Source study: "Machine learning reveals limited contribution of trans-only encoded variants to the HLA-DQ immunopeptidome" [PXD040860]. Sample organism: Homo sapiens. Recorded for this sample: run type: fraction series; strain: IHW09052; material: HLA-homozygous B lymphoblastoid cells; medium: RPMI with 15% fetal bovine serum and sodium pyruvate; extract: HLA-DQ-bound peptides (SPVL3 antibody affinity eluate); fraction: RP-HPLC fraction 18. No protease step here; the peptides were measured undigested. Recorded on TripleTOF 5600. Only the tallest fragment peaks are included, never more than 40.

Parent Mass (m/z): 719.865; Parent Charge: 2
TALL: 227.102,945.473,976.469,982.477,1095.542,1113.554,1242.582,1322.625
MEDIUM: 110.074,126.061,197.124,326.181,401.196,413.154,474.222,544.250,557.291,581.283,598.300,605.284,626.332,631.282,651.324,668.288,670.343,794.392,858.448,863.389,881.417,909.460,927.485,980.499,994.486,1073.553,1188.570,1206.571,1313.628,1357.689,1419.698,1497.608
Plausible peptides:
1. VPEPASLSSNHSLT	confident, 99%
Mods: none
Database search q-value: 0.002
Source protein: Interleukin-2 receptor subunit beta (IL2RB, P14784)
Protein's organism: Homo sapiens
Precursor neutral mass: 1437.715 Da
Residues the ladder does not order: P4-A5, L7-N10, H11-S12, L13-T14
Peak annotations: 858.45: y8, 945.47: y9, 1113.55: y11, 557.29: y11++, 1242.58: y12, 670.34: y13++, 197.12: b2, 326.18: b3, 581.28: b6, 982.48: b10, 1206.57: b12, 927.49: y9-H2O, 1095.54: y11-H2O, 1322.63: y13-NH3, 1188.57: b12-H2O, 651.32: b13-H2O++, 227.10: internal PE, 110.07: H immonium